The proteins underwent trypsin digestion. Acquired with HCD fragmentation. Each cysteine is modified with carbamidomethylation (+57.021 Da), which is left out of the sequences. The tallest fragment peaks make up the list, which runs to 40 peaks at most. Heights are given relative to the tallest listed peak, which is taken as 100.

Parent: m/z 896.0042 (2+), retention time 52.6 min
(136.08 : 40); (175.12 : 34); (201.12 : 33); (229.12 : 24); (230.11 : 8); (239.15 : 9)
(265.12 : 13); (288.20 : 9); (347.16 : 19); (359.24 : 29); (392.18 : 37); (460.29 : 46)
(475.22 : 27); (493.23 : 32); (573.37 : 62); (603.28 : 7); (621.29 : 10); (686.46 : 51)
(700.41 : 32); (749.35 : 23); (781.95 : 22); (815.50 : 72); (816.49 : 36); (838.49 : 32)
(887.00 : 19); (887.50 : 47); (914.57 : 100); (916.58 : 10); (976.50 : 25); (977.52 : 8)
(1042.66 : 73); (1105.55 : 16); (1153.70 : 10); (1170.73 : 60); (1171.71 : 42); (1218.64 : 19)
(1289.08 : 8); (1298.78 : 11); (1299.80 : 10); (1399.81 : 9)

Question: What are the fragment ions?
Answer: 136.08 imm Y; 175.12 y1; 201.12 a2; 229.12 b2; 230.11 TQ internal; 288.20 y2; 359.24 y3; 392.18 b3; 460.29 y4; 475.22 b4-H2O; 493.23 b4; 573.37 y5; 603.28 b5-H2O; 621.29 b5; 686.46 y6; 700.41 y12++; 749.35 b6; 781.95 y13++; 815.50 y7; 838.49 y14++; 887.00 prec-H2O++; 887.50 prec-NH3++; 914.57 y8; 976.50 b8; 1042.66 y9; 1105.55 b9; 1153.70 y10-NH3; 1170.73 y10; 1218.64 b10; 1298.78 y11; 1399.81 y12

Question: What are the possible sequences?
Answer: DLYTQQKVEILTALR (99%)

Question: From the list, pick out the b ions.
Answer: b2, b3, b4, b5, b6, b8, b9 and b10.

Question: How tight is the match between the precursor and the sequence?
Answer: Calc. m/z 896.0042, error 0.0 ppm.